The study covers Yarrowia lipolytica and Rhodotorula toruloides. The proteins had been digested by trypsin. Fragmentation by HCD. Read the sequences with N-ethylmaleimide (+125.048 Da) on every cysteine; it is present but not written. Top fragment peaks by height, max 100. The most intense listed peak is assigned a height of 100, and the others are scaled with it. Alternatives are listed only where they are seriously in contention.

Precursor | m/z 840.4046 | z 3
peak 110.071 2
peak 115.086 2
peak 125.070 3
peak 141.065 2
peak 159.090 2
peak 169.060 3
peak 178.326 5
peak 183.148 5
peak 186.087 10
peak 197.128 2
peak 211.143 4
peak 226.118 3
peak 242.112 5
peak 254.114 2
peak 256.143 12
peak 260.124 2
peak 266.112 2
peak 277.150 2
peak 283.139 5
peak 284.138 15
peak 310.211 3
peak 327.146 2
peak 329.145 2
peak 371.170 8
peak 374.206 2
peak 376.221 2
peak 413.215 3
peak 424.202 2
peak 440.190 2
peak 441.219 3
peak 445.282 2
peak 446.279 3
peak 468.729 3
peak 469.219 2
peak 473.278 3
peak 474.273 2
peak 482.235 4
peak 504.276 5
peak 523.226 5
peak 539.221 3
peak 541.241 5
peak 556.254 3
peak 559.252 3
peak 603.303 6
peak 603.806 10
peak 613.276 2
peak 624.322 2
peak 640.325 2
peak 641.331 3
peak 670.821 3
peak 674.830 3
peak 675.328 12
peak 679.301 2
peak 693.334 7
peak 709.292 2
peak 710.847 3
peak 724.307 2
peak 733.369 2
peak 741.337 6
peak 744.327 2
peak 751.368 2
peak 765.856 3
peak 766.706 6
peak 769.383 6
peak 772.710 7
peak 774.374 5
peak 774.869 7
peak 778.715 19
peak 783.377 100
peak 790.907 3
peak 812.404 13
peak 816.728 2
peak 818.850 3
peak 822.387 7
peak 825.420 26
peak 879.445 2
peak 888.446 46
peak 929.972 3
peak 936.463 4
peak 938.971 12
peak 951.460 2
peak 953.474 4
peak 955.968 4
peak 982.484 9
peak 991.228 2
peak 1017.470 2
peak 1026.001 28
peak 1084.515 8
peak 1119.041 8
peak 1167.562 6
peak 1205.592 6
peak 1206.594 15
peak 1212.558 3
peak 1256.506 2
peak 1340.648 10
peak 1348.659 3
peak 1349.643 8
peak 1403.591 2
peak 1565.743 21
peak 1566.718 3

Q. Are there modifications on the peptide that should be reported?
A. No reportable modification.

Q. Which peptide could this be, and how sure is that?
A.
  ANPWSSTPIPQGAQMQPSHGAQTK	99%

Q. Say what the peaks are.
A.
imm. H 110.071
imm. W 159.090
b2-NH3 169.060
PI-CO internal 183.148
b2 186.087
PI internal 211.143
PQ internal 226.118
PW-CO internal 256.143
b3-NH3 266.112
b3 283.139
PW internal 284.138
PWS internal 371.170
y3 376.221
y8++ 413.215
y9-NH3++ 468.729
b4 469.219
PQGAQ internal 482.235
y5 504.276
b5-NH3 539.221
b5 556.254
PWSST internal 559.252
PQGAQM internal 613.276
y6 641.331
y13++ 670.821
b7 744.327
y15-H2O++ 774.374
y15-NH3++ 774.869
y22+++ 778.715
y15++ 783.377
y23+++ 816.728
y8 825.420
y17-H2O++ 879.445
y17++ 888.446
y18-H2O++ 929.972
b9-H2O 936.463
y18++ 938.971
y9 953.474
y19++ 982.484
y20++ 1026.001
y10 1084.515
y21++ 1119.041
y22++ 1167.562
y11 1212.558
y13 1340.648
y15 1565.743
b15 1566.718